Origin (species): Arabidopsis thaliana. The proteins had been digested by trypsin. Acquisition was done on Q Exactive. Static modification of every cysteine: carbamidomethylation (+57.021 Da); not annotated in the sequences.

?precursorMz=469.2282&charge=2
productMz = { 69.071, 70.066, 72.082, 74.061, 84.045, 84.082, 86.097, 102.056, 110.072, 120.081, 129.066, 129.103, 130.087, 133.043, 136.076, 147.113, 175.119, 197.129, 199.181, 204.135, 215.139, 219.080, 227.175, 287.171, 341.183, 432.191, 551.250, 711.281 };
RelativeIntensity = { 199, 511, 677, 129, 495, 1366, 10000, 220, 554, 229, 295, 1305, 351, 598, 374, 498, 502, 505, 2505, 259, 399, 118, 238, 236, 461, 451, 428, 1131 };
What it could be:
- IICAEM(ox)GK, probability 50%
- ILCAEM(ox)GK, probability 50%
Precursor neutral mass: 936.442 Da
Marked peaks for the leading candidate: {"84.045": "E-H2O immonium", "84.082": "K-NH3 immonium", "86.097": "L/I immonium", "102.056": "E immonium", "129.103": "y1-H2O", "130.087": "y1-NH3", "133.043": "C(cam) immonium", "147.113": "y1", "199.181": "a2", "204.135": "y2", "227.175": "b2", "287.171": "y3-CH4SO", "551.250": "y5", "711.281": "y6"}